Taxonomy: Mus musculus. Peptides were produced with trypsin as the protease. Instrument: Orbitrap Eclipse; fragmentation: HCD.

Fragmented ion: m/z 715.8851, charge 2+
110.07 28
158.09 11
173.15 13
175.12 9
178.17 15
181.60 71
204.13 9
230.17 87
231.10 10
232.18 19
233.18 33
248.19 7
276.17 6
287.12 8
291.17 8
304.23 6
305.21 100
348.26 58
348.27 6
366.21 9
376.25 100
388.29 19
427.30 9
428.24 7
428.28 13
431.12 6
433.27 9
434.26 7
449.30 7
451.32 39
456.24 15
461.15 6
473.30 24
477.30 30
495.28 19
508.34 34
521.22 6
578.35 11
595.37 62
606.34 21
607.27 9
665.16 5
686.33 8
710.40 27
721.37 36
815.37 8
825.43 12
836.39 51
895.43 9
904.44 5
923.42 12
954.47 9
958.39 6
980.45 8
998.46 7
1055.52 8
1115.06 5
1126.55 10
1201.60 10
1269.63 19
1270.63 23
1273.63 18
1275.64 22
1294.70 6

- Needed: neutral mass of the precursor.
  1429.756 Da, which is the difference m/z − 1.00728 multiplied by 2.

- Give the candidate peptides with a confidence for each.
  [TMTpro]-ATEDDSGK[TMTpro]
Estimated confidence: high

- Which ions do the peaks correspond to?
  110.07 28 unassigned
158.09 11 unassigned
173.15 13 unassigned
175.12 9 unassigned
178.17 15 unassigned
181.60 71 unassigned
204.13 9 unassigned
230.17 87 unassigned
231.10 10 internal TE
232.18 19 unassigned
233.18 33 unassigned
248.19 7 unassigned
276.17 6 unassigned
287.12 8 unassigned
291.17 8 unassigned
304.23 6 unassigned
305.21 100 tag ion
348.26 58 a1+
348.27 6 unassigned
366.21 9 unassigned
376.25 100 b1+
388.29 19 unassigned
427.30 9 unassigned
428.24 7 unassigned
428.28 13 unassigned
431.12 6 unassigned
433.27 9 unassigned
434.26 7 unassigned
449.30 7 a2+
451.32 39 y1+
456.24 15 unassigned
461.15 6 internal TEDD
473.30 24 unassigned
477.30 30 b2+
495.28 19 unassigned
508.34 34 y2+
521.22 6 unassigned
578.35 11 a3+
595.37 62 y3+
606.34 21 b3+
607.27 9 unassigned
665.16 5 unassigned
686.33 8 unassigned
710.40 27 y4+
721.37 36 b4+
815.37 8 unassigned
825.43 12 y5+
836.39 51 b5+
895.43 9 a6+
904.44 5 unassigned
923.42 12 b6+
954.47 9 y6+
958.39 6 unassigned
980.45 8 b7+
998.46 7 unassigned
1055.52 8 y7+
1115.06 5 unassigned
1126.55 10 unassigned
1201.60 10 unassigned
1269.63 19 unassigned
1270.63 23 unassigned
1273.63 18 unassigned
1275.64 22 unassigned
1294.70 6 unassigned

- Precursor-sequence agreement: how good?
  Referenced to the computed m/z of 715.8846, the error is +0.7 ppm.

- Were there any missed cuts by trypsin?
  None were missed.

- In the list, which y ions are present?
  y1, y2, y3, y4, y5, y6 and y7.